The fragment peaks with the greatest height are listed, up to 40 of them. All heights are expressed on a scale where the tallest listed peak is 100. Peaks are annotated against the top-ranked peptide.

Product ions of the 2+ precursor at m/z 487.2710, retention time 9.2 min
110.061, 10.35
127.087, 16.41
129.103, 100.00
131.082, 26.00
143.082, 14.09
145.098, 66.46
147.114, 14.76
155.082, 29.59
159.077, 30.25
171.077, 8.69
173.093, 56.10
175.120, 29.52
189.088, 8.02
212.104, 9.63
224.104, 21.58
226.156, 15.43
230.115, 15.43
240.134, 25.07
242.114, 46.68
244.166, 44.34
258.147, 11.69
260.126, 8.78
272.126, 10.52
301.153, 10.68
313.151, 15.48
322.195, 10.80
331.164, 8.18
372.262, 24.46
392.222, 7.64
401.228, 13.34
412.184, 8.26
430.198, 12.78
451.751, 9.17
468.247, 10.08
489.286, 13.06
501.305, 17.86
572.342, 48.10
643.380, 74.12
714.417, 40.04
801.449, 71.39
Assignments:
y1-H2O: 129.103
int. SA-CO: 131.082
int. AA: 143.082
a2: 145.098
y1: 147.114
b2-H2O: 155.082
int. SA: 159.077
int. TS-H2O: 171.077
b2: 173.093
int. TS: 189.088
int. SAA-H2O: 212.104
y2-H2O: 226.156
int. SAA: 230.115
int. EK-H2O: 240.134
b3-H2O: 242.114
y2: 244.166
int. EK: 258.147
b3: 260.126
int. AAE: 272.126
int. SAAA: 301.153
b4-H2O: 313.151
y6^2: 322.195
b4: 331.164
y3: 372.262
y8-H2O^2: 392.222
y8^2: 401.228
y9^2: 451.751
y4: 501.305
y5: 572.342
y6: 643.380
y7: 714.417
y8: 801.449
Ranked matches:
1. ATSAAAEKPK [0.99]
PTMs: none
Chemical formula: C41H72N12O15
Intensity explained: 88%
Bond coverage: 9 of 9
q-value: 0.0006
Measured neutral mass: 972.527 Da
Peptide ends: one end was not made by the enzyme
Order not fixed by the main ion series: none

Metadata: Proteolytic enzyme: trypsin. The technique used to fragment the peptides was HCD.